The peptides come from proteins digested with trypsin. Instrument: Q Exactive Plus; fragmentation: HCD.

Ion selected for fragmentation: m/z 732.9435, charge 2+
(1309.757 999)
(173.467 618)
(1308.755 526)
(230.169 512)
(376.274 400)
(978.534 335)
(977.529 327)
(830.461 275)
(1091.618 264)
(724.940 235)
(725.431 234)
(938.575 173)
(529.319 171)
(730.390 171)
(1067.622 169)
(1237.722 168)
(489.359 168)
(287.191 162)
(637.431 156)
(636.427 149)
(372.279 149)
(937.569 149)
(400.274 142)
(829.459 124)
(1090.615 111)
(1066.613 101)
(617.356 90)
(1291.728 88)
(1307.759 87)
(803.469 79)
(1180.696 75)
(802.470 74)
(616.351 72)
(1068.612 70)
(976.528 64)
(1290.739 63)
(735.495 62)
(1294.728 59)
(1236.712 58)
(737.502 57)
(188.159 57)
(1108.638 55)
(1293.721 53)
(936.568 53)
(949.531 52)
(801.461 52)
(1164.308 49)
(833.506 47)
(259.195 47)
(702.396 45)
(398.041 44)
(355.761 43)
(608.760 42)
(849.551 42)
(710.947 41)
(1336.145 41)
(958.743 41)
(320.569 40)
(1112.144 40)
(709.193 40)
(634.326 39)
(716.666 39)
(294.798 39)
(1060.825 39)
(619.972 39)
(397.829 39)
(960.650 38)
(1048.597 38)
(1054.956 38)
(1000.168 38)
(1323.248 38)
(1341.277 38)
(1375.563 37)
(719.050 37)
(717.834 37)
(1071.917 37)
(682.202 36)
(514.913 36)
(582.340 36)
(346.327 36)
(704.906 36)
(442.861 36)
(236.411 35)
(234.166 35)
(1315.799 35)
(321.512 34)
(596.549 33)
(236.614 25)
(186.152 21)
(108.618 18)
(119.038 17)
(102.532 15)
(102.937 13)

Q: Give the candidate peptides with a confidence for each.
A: [TMT6plex]-GIESNVFLK[TMT6plex], probability 0.99

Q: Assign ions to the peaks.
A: intact tag = 230.17, a1+ = 259.20, b1+ = 287.19, a2+ = 372.28, y1+ = 376.27, b2+ = 400.27, y2+ = 489.36, b3+ = 529.32, b4+ = 616.35, y3+ = 636.43, a5+ = 702.40, b5+ = 730.39, y4+ = 735.50, a6+ = 801.46, b6+ = 829.46, y6+ = 936.57, b7+ = 976.53